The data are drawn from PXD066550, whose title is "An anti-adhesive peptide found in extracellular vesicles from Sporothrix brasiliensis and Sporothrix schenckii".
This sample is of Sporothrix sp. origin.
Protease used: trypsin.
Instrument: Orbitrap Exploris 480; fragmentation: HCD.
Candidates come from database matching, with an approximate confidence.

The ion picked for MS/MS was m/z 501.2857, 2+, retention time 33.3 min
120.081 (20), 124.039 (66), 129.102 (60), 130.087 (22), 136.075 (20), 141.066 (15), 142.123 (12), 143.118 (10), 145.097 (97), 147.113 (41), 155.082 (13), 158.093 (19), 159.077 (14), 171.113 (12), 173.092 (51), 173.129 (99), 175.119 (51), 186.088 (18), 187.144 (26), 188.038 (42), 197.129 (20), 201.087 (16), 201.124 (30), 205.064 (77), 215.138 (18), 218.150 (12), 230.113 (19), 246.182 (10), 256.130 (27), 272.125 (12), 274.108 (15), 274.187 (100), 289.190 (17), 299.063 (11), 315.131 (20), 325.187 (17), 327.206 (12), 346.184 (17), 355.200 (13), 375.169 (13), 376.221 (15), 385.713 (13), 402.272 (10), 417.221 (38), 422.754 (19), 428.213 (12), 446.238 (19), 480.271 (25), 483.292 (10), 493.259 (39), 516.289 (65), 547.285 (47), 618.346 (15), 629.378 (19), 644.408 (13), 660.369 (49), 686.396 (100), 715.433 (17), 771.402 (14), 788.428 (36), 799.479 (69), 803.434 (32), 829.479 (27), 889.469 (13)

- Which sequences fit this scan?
  TANAELLAAK
Confidence in the match: confident

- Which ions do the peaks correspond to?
  y1 +K (147.113), y2 +A (218.150), y3 +A (289.190), y4 +L (402.272), y7 +AEL (715.433), y8 +N (829.479), b2 +TA (173.092), y1-H2O (129.102), y1-NH3 (130.087), y2-NH3 (201.124), b2-H2O (155.082), a2 (145.097)
Apparently also in the isolation window: GM[Oxidation]IGIVAGGGR/2 at m/z 502.27, with y1 (175.119), b2 (205.064), y4 (346.184), b4 (375.169), y5 (417.221), y6 (516.289), y7 (629.378), y8 (686.396), y9 (799.479)